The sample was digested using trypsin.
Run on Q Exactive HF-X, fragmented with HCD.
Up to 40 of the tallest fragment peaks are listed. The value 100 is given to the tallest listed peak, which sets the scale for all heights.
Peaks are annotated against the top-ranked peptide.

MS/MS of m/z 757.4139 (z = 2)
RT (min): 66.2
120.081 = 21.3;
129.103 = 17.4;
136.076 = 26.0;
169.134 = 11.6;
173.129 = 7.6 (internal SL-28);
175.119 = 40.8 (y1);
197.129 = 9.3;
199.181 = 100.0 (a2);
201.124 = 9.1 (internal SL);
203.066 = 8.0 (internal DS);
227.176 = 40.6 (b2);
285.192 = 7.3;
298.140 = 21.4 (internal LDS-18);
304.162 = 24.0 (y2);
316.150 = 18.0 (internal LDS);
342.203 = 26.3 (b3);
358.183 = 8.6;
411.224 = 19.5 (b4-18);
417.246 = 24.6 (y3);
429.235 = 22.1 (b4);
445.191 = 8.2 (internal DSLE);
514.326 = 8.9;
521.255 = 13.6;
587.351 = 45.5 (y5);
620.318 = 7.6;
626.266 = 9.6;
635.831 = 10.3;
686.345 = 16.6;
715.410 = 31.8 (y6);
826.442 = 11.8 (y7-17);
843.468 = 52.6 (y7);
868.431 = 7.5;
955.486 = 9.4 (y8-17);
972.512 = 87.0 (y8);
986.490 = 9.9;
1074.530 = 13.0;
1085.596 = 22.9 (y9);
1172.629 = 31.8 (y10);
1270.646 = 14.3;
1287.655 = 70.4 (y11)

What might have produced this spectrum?
LLDSLEQQGLIER
Posterior probability: 0.99

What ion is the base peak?
The ion a2 accounts for m/z 199.181: the first 2 residues (LL), charge 1+, minus CO.